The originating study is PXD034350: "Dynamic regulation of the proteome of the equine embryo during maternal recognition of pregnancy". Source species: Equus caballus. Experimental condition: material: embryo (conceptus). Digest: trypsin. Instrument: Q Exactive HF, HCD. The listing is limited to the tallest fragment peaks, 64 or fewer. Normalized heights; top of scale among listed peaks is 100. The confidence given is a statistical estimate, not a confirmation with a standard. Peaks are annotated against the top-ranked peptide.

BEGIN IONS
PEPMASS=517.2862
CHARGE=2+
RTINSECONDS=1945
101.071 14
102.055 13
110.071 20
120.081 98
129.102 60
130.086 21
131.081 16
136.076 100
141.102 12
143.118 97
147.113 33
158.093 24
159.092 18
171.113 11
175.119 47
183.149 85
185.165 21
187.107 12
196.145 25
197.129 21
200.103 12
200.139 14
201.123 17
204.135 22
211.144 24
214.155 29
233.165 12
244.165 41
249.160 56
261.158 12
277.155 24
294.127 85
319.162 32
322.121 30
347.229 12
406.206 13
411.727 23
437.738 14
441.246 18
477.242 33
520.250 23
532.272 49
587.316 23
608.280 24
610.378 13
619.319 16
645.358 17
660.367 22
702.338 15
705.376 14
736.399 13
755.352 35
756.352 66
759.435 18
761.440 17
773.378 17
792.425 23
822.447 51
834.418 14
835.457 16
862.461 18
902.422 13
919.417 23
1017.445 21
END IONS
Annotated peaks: {"147.113": "y1 +K", "319.162": "y2 +D[Carbamidomethyl]", "532.272": "y5 +GGV", "645.358": "y6 +L", "792.425": "y7 +F", "129.102": "y1-H2O", "130.086": "y1-NH3", "101.071": "a1", "214.155": "a2", "120.081": "immonium F"}
Putative IDs:
- QIFLGGVD[Carbamidomethyl]K (75%)